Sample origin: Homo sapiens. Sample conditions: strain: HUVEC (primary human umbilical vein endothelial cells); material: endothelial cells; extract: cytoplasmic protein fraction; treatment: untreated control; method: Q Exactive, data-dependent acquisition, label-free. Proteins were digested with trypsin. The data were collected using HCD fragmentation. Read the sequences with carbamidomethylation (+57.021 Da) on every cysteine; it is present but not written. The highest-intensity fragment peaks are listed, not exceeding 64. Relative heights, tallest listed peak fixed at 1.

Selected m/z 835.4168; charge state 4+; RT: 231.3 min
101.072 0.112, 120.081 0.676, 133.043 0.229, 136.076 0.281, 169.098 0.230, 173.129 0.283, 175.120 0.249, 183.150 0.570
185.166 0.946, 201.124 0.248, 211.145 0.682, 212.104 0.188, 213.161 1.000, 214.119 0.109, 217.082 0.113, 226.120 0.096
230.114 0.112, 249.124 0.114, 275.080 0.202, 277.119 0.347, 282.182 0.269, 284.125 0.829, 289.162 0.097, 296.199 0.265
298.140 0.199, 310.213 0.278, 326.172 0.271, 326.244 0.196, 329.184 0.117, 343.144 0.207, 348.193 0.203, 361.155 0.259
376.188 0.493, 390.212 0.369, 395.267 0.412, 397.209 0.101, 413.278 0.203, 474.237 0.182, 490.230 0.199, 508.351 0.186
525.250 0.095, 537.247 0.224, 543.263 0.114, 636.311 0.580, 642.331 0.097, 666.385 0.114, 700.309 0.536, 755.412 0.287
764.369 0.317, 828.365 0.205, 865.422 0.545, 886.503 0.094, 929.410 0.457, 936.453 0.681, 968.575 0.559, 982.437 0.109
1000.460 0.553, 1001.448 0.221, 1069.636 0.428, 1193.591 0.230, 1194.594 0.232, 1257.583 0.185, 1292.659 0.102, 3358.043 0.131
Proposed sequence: VLLSICSLLTDCNPADPLVGSIATQYM[+15.9949]TNR (confidence 0.90)
Mods: oxidation on M27 | Matched intensity: 62% | Precursor neutral mass: 3337.638 Da | Residues whose order the peaks leave open: V1-L2, I5-L8, L9-V19, G20-I22
Matched peaks:
Q immonium	101.072
C(cam) immonium	133.043
Y immonium	136.076
y1	175.120
a2	185.166
b2	213.161
PAD internal	284.125
y2	289.162
PLV internal	310.213
DPL internal	326.172
b3	326.244
GSIA internal	329.184
SIC-H2O internal	343.144
SIC internal	361.155
y3	390.212
b4-H2O	395.267
ADPL internal	397.209
b4	413.278
LSIC internal	474.237
b5-H2O	508.351
y4	537.247
y5-CH4SO	636.311
y5	700.309
b7-H2O	755.412
y6-CH4SO	764.369
y6	828.365
y7-CH4SO	865.422
b8	886.503
y7	929.410
y8-CH4SO	936.453
y8-H2O	982.437
y8	1000.460
y11-CH4SO	1193.591
y11-CH4SO M+1	1194.594
y11	1257.583
y12-CH4SO	1292.659